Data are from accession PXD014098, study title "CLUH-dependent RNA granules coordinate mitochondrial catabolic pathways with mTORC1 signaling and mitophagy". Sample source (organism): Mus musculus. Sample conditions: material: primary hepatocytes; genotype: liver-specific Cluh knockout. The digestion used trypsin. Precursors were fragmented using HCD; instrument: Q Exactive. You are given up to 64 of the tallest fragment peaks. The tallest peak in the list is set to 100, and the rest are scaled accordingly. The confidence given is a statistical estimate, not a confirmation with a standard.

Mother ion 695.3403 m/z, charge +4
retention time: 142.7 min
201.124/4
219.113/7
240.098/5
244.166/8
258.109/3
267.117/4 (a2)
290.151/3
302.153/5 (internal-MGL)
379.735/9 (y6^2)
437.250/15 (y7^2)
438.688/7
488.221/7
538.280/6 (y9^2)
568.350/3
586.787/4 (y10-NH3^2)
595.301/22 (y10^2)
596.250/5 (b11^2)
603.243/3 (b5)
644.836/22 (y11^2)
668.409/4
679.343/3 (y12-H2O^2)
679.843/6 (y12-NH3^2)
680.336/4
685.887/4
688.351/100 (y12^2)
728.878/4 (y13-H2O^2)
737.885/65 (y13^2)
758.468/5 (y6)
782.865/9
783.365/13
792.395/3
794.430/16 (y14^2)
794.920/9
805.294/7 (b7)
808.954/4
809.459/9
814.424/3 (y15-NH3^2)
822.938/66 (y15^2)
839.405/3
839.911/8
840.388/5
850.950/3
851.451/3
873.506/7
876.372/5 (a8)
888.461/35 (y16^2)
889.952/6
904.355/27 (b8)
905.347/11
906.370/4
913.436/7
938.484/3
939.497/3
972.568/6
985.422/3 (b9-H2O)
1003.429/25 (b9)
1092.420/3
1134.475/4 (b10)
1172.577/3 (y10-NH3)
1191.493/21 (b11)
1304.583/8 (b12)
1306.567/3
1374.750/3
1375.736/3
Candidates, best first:
1. YMNGHSDVVMGLVSVNSDDLNSRLR (confidence 0.99)
Molecular formula: C115H188N36O40S2
Precursor mass error: +3.5 ppm
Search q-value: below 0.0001
From protein: Cystathionine gamma-lyase (Cth, Q8VCN5)
Location: 212-236
Order taken from the database: Y1-H5, S6-D7, S17-D18, L20-R25